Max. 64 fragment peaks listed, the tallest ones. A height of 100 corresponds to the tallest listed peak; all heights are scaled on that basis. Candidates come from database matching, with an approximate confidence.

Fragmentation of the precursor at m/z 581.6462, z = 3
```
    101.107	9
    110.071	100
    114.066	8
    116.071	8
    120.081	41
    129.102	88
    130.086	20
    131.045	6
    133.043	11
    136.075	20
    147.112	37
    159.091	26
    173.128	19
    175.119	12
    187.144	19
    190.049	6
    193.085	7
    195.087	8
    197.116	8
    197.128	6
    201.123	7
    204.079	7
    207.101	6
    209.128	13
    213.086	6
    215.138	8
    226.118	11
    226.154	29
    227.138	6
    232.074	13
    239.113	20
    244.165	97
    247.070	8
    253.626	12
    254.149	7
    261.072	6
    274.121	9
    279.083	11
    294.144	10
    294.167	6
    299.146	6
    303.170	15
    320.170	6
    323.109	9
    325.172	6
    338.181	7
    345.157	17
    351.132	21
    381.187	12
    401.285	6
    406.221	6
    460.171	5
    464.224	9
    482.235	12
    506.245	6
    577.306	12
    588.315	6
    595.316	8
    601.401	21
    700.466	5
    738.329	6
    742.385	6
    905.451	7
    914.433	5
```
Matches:
#1 (carb)-SIHTLFGDKLC(cam)AIPK, 85%
PTMs: carbamylation on the N-terminus and carbamidomethylation on C11 | Theoretical neutral mass: 1741.9185 Da | Neutral mass: 1741.917 Da
Fragment annotation: 101.11 -> Imm-K, 110.07 -> Imm-H, 120.08 -> Imm-F, 129.10 -> y1-H2O, 130.09 -> y1-NH3, 131.05 -> b1, 133.04 -> Imm-C(cam), 147.11 -> y1, 226.12 -> b2-H2O, 226.15 -> y2-H2O, 227.14 -> y2-NH3, 244.17 -> y2, 345.16 -> internal LC(cam)A, 381.19 -> b3, 464.22 -> b4-H2O, 482.24 -> b4, 577.31 -> b5-H2O, 588.32 -> y5, 595.32 -> b5, 742.39 -> b6, 914.43 -> b8

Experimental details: Sample species: Rattus norvegicus. Digestion protease: trypsin.